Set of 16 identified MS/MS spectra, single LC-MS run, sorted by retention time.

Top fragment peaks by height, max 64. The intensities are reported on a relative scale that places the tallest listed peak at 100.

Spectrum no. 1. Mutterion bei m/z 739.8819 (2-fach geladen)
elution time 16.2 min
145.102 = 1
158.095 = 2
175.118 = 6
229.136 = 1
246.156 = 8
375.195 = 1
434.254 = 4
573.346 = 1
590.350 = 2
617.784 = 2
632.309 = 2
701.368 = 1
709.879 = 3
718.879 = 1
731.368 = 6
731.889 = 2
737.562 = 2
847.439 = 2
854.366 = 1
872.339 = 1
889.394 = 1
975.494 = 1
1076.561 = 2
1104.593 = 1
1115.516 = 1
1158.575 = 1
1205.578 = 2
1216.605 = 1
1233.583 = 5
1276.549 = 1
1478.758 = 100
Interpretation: (itraq8)-ERQEQEEAR
Match confidence: 0.99
Could also be: nothing close
PTMs: an iTRAQ 8-plex tag on the N-terminus
Calculated monoisotopic mass: 1477.7428 Da
Precursor mass error: +4.4 ppm
Bonds covered: 7 of 8
From protein: Src substrate cortactin (CTTN, Q14247)
Taxon: Homo sapiens
Measured neutral mass: 1477.749 Da
Fragment matches:
246.156 y2
731.368 prec-NH3^2
175.118 y1
1233.583 b7
434.254 b1
847.439 b4
158.095 y1-NH3
590.350 b2
632.309 y5
375.195 y3
889.394 y7
975.494 b5

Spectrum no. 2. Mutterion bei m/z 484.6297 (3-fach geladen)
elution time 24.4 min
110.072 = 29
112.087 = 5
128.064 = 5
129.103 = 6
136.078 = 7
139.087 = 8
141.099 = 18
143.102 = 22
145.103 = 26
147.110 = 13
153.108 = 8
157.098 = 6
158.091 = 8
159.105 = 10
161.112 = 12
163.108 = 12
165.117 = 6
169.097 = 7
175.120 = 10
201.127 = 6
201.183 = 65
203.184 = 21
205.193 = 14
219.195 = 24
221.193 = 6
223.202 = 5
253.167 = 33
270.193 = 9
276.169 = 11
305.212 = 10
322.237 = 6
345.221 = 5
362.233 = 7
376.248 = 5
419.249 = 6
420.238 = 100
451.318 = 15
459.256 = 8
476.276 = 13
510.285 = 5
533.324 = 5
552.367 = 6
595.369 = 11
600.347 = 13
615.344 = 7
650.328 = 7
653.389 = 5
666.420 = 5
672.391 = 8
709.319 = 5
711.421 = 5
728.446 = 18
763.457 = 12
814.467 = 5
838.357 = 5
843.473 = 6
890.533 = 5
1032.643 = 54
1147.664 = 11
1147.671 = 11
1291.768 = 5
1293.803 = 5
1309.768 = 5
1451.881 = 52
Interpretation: (itraq8)-DLRPAGSK(itraq8)
Match confidence: 0.98
Could also be: nothing close
PTMs: an iTRAQ 8-plex tag on the N-terminus and an iTRAQ 8-plex tag on K8
Calculated monoisotopic mass: 1450.8717 Da
Precursor mass error: -3.1 ppm
Bonds covered: 5 of 7
From protein: Very-long-chain enoyl-CoA reductase (TECR, Q9NZ01)
Taxon: Homo sapiens
Measured neutral mass: 1450.867 Da
Fragment matches:
420.238 b1
1032.643 y7
1451.881 prec
451.318 y1
763.457 y5
595.369 y3
305.212 intact tag
672.391 b3-NH3
112.087 Imm-R-NH3
533.324 b2
345.221 b3^2

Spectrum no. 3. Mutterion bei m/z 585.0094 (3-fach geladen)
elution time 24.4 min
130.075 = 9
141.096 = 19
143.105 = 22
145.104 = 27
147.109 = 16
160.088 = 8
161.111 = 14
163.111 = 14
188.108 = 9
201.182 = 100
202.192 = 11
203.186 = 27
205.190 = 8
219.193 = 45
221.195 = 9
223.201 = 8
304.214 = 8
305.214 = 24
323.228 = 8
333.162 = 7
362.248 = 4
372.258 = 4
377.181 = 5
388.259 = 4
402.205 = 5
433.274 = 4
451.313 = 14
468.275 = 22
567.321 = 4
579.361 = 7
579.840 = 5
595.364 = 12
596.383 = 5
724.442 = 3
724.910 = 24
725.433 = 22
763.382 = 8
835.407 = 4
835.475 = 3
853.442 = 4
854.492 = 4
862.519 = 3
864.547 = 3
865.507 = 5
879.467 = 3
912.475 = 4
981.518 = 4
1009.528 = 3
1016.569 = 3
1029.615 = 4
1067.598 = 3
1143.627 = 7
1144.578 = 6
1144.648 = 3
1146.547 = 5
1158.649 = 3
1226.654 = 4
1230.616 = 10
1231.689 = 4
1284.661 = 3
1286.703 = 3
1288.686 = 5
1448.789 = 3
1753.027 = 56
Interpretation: (itraq8)-YK(itraq8)EEGSK(itraq8)
Match confidence: 0.90
Could also be: nothing close
PTMs: an iTRAQ 8-plex tag on the N-terminus, an iTRAQ 8-plex tag on K2 and an iTRAQ 8-plex tag on K7
Calculated monoisotopic mass: 1752.0186 Da
Precursor mass error: -7.0 ppm
Bonds covered: 5 of 6
From protein: Dipeptidyl peptidase 1 (CTSC, P53634)
Taxon: Homo sapiens
Measured neutral mass: 1752.006 Da
Fragment matches:
468.275 b1
451.313 y1
595.364 y3
579.840 b4^2
853.442 y5
1029.615 b3
1158.649 b4

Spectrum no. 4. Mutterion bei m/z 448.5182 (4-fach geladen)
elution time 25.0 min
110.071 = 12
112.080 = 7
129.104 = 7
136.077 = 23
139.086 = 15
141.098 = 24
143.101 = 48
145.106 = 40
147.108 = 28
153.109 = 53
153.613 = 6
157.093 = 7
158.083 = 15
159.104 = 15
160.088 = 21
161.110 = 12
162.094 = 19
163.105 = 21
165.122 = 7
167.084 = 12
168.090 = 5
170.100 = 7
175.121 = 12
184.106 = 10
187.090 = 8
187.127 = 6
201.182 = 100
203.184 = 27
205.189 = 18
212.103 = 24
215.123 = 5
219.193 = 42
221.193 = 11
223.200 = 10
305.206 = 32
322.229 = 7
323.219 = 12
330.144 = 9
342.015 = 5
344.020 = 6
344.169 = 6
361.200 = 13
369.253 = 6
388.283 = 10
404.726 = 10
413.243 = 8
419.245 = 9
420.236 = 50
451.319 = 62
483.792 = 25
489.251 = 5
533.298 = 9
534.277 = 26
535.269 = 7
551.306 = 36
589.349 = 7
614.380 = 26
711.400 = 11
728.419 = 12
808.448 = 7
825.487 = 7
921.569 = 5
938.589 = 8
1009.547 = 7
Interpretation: (itraq8)-DNK(itraq8)PNYK(itraq8)
Match confidence: 0.99
Could also be: nothing close
PTMs: an iTRAQ 8-plex tag on the N-terminus, an iTRAQ 8-plex tag on K3 and an iTRAQ 8-plex tag on K7
Calculated monoisotopic mass: 1790.0455 Da
Precursor mass error: -1.0 ppm
Bonds covered: 6 of 6
From protein: Pescadillo homolog (PES1, O00541)
Taxon: Homo sapiens
Measured neutral mass: 1790.044 Da
Fragment matches:
451.319 y1
420.236 b1
614.380 y2
534.277 b2
483.792 b3^2
136.077 Imm-Y
728.419 y3
711.400 y3-NH3
404.726 y4-NH3^2
938.589 a3
413.243 y4^2
825.487 y4
808.448 y4-NH3
589.349 b5^2

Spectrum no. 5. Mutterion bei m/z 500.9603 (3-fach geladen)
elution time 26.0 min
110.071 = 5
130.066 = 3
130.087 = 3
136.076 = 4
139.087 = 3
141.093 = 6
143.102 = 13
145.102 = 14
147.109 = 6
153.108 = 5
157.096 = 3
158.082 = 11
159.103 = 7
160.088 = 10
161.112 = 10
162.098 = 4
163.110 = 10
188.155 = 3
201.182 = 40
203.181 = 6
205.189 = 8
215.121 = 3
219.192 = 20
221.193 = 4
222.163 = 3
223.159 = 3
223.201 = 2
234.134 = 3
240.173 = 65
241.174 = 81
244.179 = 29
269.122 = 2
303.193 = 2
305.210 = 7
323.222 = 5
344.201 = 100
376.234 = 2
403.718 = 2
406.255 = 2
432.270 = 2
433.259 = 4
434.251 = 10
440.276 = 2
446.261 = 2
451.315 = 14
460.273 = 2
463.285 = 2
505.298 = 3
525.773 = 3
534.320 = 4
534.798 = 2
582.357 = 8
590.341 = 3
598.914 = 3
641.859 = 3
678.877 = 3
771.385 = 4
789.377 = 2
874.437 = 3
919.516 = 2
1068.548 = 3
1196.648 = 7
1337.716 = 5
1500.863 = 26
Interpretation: (itraq8)-ERESIMK(itraq8)
Match confidence: 0.90
Could also be: nothing close
PTMs: an iTRAQ 8-plex tag on the N-terminus and an iTRAQ 8-plex tag on K7
Calculated monoisotopic mass: 1499.8591 Da
Precursor mass error: -0.0 ppm
Bonds covered: 4 of 6
From protein: Eukaryotic initiation factor 4A-III (EIF4A3, P38919)
Taxon: Homo sapiens
Measured neutral mass: 1499.859 Da
Fragment matches:
1500.863 prec
451.315 y1
434.251 b1
582.357 y2
305.210 intact tag
534.320 y6^2
525.773 b6^2
403.718 b4^2
919.516 b5
406.255 a1

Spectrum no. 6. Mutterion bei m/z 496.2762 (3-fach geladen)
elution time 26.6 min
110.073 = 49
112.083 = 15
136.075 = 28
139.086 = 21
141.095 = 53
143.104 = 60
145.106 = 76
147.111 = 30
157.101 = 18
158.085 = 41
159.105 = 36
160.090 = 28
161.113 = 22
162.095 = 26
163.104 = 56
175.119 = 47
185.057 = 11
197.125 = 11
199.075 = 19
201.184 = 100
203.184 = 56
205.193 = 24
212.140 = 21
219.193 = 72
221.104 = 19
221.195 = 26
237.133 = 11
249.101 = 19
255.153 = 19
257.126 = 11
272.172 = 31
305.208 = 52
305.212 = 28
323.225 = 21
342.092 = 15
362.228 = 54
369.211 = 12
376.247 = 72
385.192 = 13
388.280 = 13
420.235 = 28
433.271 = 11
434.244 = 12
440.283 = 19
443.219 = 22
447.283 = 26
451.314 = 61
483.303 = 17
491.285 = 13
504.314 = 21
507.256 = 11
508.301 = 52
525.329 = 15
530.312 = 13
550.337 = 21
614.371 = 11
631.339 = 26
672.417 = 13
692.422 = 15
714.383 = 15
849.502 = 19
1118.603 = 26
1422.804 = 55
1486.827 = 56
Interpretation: (itraq8)-GPDGM(ox)ALPRPR
Match confidence: 0.90
Could also be: nothing close
PTMs: an iTRAQ 8-plex tag on the N-terminus and oxidation on M5
Calculated monoisotopic mass: 1485.8029 Da
Precursor mass error: +2.6 ppm
Bonds covered: 5 of 10
From protein: Major vault protein (MVP, Q14764)
Taxon: Homo sapiens
Measured neutral mass: 1485.807 Da
Fragment matches:
362.228 b1
508.301 y4-NH3
175.119 y1
272.172 y2
305.212 intact tag
420.235 y7-NH3^2
631.339 b4
849.502 y8-CH4SO
525.329 y4
692.422 y6-NH3

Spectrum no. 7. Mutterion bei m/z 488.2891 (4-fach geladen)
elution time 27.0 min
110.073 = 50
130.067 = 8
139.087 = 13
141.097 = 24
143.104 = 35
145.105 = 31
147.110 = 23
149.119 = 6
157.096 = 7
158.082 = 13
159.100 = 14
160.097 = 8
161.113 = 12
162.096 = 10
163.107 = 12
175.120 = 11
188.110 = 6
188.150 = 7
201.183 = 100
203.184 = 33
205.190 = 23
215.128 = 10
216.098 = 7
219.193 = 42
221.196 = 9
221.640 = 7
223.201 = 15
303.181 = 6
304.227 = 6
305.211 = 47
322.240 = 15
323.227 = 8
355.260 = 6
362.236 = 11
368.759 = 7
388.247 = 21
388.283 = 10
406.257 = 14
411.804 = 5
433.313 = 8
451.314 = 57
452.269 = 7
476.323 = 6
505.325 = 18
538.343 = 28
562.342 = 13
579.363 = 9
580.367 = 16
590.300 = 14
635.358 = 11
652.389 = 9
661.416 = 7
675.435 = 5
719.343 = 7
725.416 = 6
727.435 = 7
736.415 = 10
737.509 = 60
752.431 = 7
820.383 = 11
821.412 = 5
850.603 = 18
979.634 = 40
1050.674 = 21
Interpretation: (itraq8)-K(itraq8)LEAM(ox)TNSK(itraq8)
Match confidence: 0.99
Could also be: nothing close
PTMs: an iTRAQ 8-plex tag on the N-terminus, an iTRAQ 8-plex tag on K1, oxidation on M5 and an iTRAQ 8-plex tag on K9
Calculated monoisotopic mass: 1949.1384 Da
Precursor mass error: -5.7 ppm
Bonds covered: 7 of 8
From protein: Vinculin (VCL, P18206)
Taxon: Homo sapiens
Measured neutral mass: 1949.127 Da
Fragment matches:
737.509 b1
451.314 y1
305.211 intact tag
979.634 b3
538.343 y2
1050.674 b4
850.603 b2
635.358 y3-NH3
736.415 y4-NH3
652.389 y3

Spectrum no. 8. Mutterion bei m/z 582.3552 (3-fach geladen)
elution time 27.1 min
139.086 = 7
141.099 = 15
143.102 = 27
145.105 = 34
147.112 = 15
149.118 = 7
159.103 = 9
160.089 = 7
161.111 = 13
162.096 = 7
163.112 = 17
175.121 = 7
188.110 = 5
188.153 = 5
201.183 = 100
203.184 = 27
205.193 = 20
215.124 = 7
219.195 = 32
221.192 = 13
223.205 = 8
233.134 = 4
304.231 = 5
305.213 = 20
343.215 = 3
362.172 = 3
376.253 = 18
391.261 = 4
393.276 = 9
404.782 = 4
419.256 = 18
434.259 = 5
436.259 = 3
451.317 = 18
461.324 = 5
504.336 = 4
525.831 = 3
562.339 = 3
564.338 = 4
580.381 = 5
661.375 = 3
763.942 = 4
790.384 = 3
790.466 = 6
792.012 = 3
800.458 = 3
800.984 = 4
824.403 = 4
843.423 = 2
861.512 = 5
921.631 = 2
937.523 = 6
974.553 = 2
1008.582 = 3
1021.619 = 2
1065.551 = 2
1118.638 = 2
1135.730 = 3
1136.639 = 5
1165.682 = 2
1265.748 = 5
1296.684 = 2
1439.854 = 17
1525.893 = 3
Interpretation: (itraq8)-AK(itraq8)IEDEK(itraq8)
Match confidence: 0.90
Could also be: nothing close
PTMs: an iTRAQ 8-plex tag on the N-terminus, an iTRAQ 8-plex tag on K2 and an iTRAQ 8-plex tag on K7
Calculated monoisotopic mass: 1744.0499 Da
Precursor mass error: -3.5 ppm
Bonds covered: 4 of 6
From protein: Nucleosome assembly protein 1-like 1 (NAP1L1, P55209)
Taxon: Homo sapiens
Measured neutral mass: 1744.044 Da
Fragment matches:
305.213 intact tag
376.253 b1
451.317 y1
937.523 y5
461.324 b3^2
404.782 b2^2

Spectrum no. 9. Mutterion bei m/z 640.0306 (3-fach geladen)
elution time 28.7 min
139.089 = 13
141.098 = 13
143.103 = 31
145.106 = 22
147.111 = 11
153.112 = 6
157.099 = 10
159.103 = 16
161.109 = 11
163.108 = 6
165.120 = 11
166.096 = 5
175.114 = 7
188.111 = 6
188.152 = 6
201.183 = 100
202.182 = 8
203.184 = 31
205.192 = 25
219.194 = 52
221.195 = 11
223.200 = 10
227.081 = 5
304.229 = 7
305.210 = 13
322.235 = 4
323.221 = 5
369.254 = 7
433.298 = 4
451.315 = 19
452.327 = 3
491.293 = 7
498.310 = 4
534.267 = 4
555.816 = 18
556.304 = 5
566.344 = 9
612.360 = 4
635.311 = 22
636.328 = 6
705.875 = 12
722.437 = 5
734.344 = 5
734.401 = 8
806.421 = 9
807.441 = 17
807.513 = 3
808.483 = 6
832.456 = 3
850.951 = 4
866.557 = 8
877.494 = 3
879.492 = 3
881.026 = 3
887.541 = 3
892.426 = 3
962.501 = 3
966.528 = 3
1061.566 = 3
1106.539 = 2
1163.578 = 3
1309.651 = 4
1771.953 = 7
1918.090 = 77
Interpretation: (itraq8)-K(itraq8)EEDLEDK(itraq8)
Match confidence: 0.90
Could also be: nothing close
PTMs: an iTRAQ 8-plex tag on the N-terminus, an iTRAQ 8-plex tag on K1 and an iTRAQ 8-plex tag on K8
Calculated monoisotopic mass: 1917.0823 Da
Precursor mass error: -6.4 ppm
Bonds covered: 7 of 7
From protein: Heat shock protein 105 kDa (HSPH1, Q92598)
Taxon: Homo sapiens
Measured neutral mass: 1917.070 Da
Fragment matches:
1918.090 prec
451.315 y1
555.816 b4^2
305.210 intact tag
566.344 y2
734.401 b7^2
866.557 b2
369.254 b1^2
808.483 y4
498.310 b3^2
612.360 b5^2
1163.578 y7-H2O

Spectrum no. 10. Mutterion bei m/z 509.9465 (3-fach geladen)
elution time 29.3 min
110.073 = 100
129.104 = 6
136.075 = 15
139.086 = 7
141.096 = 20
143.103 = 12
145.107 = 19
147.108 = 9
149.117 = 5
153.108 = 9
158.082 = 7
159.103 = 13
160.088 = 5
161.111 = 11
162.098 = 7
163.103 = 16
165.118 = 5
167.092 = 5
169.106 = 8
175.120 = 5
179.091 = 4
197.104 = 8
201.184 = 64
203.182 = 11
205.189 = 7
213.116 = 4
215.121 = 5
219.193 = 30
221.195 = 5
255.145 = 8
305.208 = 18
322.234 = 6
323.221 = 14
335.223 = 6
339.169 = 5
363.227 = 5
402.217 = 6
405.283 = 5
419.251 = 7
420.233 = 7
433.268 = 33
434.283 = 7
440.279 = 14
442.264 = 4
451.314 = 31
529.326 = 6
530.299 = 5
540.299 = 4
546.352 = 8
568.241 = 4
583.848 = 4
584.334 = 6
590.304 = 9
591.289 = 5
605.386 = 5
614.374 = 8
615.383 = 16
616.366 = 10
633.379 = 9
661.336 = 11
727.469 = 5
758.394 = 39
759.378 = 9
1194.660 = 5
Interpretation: (itraq8)-QLSHPANFGPR
Match confidence: 0.99
Could also be: nothing close
PTMs: an iTRAQ 8-plex tag on the N-terminus
Calculated monoisotopic mass: 1526.8261 Da
Precursor mass error: -5.5 ppm
Bonds covered: 7 of 10
From protein: Small ribosomal subunit protein mS25 (MRPS25, P82663)
Taxon: Homo sapiens
Measured neutral mass: 1526.818 Da
Fragment matches:
110.073 Imm-H
758.394 y7
433.268 b1
615.383 b3-H2O
661.336 y6
616.366 b3-NH3
633.379 b3
590.304 y5
546.352 b2
255.145 y2-NH3
529.326 b2-NH3
175.120 y1
405.283 a1
605.386 a3

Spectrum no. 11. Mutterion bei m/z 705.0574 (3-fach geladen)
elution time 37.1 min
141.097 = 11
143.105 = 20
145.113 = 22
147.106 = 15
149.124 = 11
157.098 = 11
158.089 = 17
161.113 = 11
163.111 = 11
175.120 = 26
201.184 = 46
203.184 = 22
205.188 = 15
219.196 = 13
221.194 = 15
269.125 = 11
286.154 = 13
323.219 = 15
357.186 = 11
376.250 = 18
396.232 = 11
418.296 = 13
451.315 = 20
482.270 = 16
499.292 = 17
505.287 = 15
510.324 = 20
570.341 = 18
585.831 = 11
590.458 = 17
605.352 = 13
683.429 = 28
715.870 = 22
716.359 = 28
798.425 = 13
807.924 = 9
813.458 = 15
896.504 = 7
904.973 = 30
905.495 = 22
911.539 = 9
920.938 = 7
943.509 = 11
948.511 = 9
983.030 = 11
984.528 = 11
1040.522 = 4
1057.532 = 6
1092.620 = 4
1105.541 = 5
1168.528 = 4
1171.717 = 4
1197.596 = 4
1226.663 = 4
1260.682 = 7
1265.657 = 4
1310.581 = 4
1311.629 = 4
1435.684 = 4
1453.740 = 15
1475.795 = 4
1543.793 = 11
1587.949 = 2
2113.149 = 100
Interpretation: (itraq8)-AERPGLQNMELAPVQR
Match confidence: 0.99
Could also be: nothing close
PTMs: an iTRAQ 8-plex tag on the N-terminus
Calculated monoisotopic mass: 2112.1417 Da
Precursor mass error: +4.1 ppm
Bonds covered: 8 of 15
From protein: LLGL scribble cell polarity complex component 2 (LLGL2, Q6P1M3)
Taxon: Homo sapiens
Measured neutral mass: 2112.150 Da
Fragment matches:
2113.149 prec
683.429 y6
175.120 y1
715.870 b10^2
376.250 b1
570.341 y5
499.292 y4
482.270 y4-NH3
505.287 b2
286.154 y2-NH3
585.831 b8^2
943.509 y8
1543.793 b11
911.539 b6-NH3
807.924 b12^2
1057.532 y9
1040.522 y9-NH3

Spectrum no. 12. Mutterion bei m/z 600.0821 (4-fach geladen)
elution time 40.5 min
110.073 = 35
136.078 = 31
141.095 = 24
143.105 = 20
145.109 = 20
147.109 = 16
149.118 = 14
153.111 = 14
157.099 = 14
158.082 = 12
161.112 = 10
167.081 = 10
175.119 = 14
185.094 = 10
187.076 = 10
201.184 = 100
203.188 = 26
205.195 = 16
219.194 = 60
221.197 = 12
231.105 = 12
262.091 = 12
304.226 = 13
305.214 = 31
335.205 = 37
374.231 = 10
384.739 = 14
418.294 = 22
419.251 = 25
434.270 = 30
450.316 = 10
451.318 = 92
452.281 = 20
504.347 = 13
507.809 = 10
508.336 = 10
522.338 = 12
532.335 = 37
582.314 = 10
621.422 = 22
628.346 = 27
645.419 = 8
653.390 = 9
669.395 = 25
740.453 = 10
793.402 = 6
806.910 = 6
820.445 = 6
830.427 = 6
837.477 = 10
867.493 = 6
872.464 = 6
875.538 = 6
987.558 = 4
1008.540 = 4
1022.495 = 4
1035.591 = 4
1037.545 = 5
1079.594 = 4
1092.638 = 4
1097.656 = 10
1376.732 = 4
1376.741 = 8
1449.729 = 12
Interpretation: (itraq8)-NLHVVFTM(ox)NPSSEGLK(itraq8)
Match confidence: 0.99
Could also be: nothing close
PTMs: an iTRAQ 8-plex tag on the N-terminus, oxidation on M8 and an iTRAQ 8-plex tag on K16
Calculated monoisotopic mass: 2396.2983 Da
Precursor mass error: +0.4 ppm
Bonds covered: 9 of 15
From protein: Cytoplasmic dynein 1 heavy chain 1 (DYNC1H1, Q14204)
Taxon: Homo sapiens
Measured neutral mass: 2396.299 Da
Fragment matches:
451.318 y1
335.205 b3^2
532.335 b2
110.073 Imm-H
305.214 intact tag
434.270 b5^2
419.251 b1
669.395 b3
621.422 y3
384.739 b4^2
504.347 a2
507.809 b6^2
1097.656 b7-H2O
806.910 y12-NH3^2
1376.732 b9

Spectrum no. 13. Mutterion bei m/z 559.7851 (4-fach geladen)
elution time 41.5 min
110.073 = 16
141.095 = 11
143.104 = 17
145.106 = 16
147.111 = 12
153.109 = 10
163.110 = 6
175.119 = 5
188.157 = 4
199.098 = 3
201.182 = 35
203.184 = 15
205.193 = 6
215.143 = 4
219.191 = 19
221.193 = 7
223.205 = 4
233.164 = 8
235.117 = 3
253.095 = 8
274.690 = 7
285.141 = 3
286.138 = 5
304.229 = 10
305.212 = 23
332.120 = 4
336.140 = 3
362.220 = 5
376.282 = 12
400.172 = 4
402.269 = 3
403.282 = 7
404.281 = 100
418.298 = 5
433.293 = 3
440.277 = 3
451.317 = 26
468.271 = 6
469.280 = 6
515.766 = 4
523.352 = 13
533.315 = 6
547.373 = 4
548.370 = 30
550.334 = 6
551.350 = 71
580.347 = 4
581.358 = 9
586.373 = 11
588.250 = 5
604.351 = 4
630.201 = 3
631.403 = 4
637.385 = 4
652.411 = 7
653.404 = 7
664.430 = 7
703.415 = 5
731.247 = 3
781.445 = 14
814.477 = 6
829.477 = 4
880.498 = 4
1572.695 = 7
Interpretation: (itraq8)-VFITDDFHDM(ox)M(ox)PK(itraq8)
Match confidence: 0.99
Could also be: nothing close
PTMs: an iTRAQ 8-plex tag on the N-terminus, oxidation on M10, oxidation on M11 and an iTRAQ 8-plex tag on K13
Calculated monoisotopic mass: 2235.1165 Da
Precursor mass error: -2.3 ppm
Bonds covered: 6 of 12
From protein: Endoplasmin (HSP90B1, P14625)
Taxon: Homo sapiens
Measured neutral mass: 2235.111 Da
Fragment matches:
404.281 b1
551.350 b2
548.370 y2
451.317 y1
305.212 intact tag
110.073 Imm-H
523.352 a2
376.282 a1
253.095 internal HD
274.690 y2^2
1572.695 y10
664.430 b3
631.403 y3-CH4SO
880.498 b5

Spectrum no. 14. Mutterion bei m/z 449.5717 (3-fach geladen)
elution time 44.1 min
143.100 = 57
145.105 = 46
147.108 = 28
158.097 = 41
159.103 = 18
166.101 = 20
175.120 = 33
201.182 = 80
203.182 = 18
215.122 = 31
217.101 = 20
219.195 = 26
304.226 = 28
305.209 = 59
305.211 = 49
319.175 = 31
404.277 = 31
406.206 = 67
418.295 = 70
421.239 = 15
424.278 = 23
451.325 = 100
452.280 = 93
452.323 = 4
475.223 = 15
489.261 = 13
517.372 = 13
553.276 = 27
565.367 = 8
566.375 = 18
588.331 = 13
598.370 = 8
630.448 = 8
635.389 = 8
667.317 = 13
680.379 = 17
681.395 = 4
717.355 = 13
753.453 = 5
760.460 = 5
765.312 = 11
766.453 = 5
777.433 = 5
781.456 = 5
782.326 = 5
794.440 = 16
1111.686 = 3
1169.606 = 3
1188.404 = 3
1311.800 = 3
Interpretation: (itraq8)-FLDNFSSGR
Match confidence: 0.99
Could also be: nothing close
PTMs: an iTRAQ 8-plex tag on the N-terminus
Calculated monoisotopic mass: 1345.6933 Da
Precursor mass error: -0.0 ppm
Bonds covered: 7 of 8
From protein: Phosphopantothenate--cysteine ligase (PPCS, Q9HAB8)
Taxon: Homo sapiens
Measured neutral mass: 1345.693 Da
Fragment matches:
452.280 b1
406.206 y4
175.120 y1
319.175 y3
553.276 y5
794.440 b4
667.317 y6
765.312 y7-NH3
565.367 b2

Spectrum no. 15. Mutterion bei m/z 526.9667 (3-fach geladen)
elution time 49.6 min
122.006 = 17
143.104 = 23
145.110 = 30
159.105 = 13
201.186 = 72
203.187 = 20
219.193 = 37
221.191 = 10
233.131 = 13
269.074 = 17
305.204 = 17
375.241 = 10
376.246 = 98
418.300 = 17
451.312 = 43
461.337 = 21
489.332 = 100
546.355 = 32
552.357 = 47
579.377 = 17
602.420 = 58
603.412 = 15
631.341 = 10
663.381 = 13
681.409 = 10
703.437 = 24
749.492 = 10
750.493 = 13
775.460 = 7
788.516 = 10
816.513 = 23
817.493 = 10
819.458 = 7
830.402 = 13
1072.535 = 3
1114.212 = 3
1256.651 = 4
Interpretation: (itraq8)-AIIFC(mmts)ETK(itraq8)
Match confidence: 0.99
Could also be: nothing close
PTMs: an iTRAQ 8-plex tag on the N-terminus, methylthio (MMTS) blocking on C5 and an iTRAQ 8-plex tag on K8
Calculated monoisotopic mass: 1577.8771 Da
Precursor mass error: +0.8 ppm
Bonds covered: 7 of 7
From protein: ATP-dependent RNA helicase DDX50 (DDX50, Q9BQ39)
Taxon: Homo sapiens
Measured neutral mass: 1577.878 Da
Fragment matches:
489.332 b2
376.246 b1
602.420 b3
552.357 y2
451.312 y1
461.337 a2
830.402 y4
681.409 y3
749.492 b4
1072.535 y6-H2O

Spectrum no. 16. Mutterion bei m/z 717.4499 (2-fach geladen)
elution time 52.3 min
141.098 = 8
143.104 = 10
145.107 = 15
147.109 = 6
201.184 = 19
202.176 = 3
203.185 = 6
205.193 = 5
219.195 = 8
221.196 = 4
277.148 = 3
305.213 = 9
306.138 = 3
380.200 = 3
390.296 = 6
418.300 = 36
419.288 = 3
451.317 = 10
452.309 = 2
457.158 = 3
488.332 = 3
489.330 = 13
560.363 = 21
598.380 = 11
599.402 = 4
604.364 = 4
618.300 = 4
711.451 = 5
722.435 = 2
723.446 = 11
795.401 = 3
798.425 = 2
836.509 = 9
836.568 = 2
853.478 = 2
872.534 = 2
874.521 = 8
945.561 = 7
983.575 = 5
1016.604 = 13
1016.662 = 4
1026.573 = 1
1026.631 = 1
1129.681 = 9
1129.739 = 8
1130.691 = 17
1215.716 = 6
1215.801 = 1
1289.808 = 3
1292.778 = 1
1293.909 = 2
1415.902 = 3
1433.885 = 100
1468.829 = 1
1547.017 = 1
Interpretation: (itraq8)-IAAYLFK(itraq8)
Match confidence: 0.99
Could also be: nothing close
PTMs: an iTRAQ 8-plex tag on the N-terminus and an iTRAQ 8-plex tag on K7
Calculated monoisotopic mass: 1432.8903 Da
Precursor mass error: -3.6 ppm
Bonds covered: 6 of 6
From protein: Clathrin heavy chain 1 (CLTC, Q00610)
Taxon: Homo sapiens
Measured neutral mass: 1432.885 Da
Fragment matches:
1433.885 prec
418.300 b1
560.363 b3
489.330 b2
1016.604 y6
598.380 y2
451.317 y1
836.509 b5
874.521 y4
945.561 y5
390.296 a1
983.575 b6
711.451 y3

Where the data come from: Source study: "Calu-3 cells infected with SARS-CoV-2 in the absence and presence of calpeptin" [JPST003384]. Source species: Homo sapiens. The sample: strain: Calu-3; material: cells. The proteins were cleaved with trypsin. The instrument was TripleTOF 5600.